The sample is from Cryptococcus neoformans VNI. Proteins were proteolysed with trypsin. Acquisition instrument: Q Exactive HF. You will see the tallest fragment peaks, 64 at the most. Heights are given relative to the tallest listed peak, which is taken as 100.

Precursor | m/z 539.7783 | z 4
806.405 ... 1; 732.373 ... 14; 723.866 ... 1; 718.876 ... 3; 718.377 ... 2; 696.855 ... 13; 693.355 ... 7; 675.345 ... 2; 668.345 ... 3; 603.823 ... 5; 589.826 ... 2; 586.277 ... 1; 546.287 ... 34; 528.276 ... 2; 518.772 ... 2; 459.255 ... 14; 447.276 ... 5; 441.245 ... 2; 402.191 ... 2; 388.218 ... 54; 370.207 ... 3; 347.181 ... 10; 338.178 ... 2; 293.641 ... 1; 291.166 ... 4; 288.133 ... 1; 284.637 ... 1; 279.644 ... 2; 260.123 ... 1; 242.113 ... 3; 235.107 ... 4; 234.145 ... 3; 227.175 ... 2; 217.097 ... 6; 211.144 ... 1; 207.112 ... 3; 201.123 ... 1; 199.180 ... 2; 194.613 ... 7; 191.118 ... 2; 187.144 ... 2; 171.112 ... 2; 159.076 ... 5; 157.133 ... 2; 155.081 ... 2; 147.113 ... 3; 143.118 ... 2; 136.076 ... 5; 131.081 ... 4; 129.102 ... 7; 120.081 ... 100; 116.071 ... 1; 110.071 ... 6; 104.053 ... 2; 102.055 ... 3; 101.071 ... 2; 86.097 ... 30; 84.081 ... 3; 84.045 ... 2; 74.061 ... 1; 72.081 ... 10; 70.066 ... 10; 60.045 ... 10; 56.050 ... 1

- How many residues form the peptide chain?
  21 residues.

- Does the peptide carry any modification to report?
  None.

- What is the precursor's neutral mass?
  Computed: 2155.084 Da. Method: (m/z − 1.00728) × 4.

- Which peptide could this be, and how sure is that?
  1. MRNPSLSLHGIEGAFSAPGSK, probability 99%

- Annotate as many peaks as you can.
  immonium S (60.045), immonium P (70.066), y1++ (74.061), immonium E-H2O (84.045), immonium K-NH3 (84.081), immonium L/I (86.097), immonium E (102.055), immonium M (104.053), immonium H (110.071), immonium F (120.081), y1-H2O+ (129.102), internal SA-CO (131.081), internal GI-CO (143.118), y1+ (147.113), internal PG (155.081), internal SA (159.076), internal GI (171.112), y4++ (194.613), internal SL (201.123), internal FS-CO (207.112), internal FS-H2O (217.097), y2+ (234.145), internal FS (235.107), internal PGS (242.113), b5-H2O++ (284.637), y3+ (291.166), b5++ (293.641), y7-H2O++ (338.178), y7++ (347.181), y4-H2O+ (370.207), y4+ (388.218), b3+ (402.191), y5-H2O+ (441.245), y5+ (459.255), b9++ (518.772), y6-H2O+ (528.276), y6+ (546.287), b5+ (586.277), b11++ (603.823), b12++ (668.345), y7-H2O+ (675.345), y7+ (693.355), b13++ (696.855), b14-NH3++ (723.866), b14++ (732.373)